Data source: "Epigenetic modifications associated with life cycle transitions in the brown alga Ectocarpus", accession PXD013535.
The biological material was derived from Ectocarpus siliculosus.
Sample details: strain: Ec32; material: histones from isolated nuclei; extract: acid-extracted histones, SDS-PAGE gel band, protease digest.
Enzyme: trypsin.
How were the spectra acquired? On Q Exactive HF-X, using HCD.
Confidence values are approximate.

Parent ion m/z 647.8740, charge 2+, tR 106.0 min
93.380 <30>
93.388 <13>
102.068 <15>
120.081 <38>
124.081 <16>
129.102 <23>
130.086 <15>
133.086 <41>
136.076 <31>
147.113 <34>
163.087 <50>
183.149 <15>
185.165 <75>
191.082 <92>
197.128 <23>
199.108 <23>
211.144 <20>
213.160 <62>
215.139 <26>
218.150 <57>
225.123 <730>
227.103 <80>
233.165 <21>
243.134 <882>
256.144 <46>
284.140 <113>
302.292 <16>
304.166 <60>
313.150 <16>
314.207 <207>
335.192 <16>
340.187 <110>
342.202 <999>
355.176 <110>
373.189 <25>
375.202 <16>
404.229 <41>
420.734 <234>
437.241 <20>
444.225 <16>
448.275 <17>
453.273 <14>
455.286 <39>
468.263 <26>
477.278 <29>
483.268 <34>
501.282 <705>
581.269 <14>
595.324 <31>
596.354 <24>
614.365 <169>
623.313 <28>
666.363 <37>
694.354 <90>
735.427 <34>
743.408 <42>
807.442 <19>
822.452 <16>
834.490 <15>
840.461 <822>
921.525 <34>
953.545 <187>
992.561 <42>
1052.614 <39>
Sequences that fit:
  (ac)-SIVLPELPWAK [firm]
Elemental formula: C63H99N13O16 | Calculated monoisotopic mass: 1293.7333 Da | Explained intensity: 88% | Bond coverage: 9 of 10 | From protein: Superoxide dismutase (Fe/Mn, D8LI17) | Stretches of unproven order: S1-I2
Matched peaks:
342.202	b3
243.134	b2
840.461	y7
225.123	b2-H2O
501.282	y4
420.734	y7²⁺
314.207	a3
953.545	y8
614.365	y5
284.140	internal PW
340.187	internal LPE
355.176	internal PWA
694.354	internal PELPWA
227.103	internal PE
185.165	internal IV-CO
213.160	internal IV
218.150	y2
256.144	internal PW-CO
743.408	y6
404.229	y3
455.286	b4
1052.614	y9
147.113	y1
483.268	y4-H2O
477.278	y8²⁺
468.263	internal LPWA
215.139	a2
199.108	internal PE-CO
129.102	y1-H2O
211.144	internal LP
437.241	internal PELP
822.452	y7-H2O
183.149	internal LP-CO
130.086	y1-NH3
453.273	internal LPEL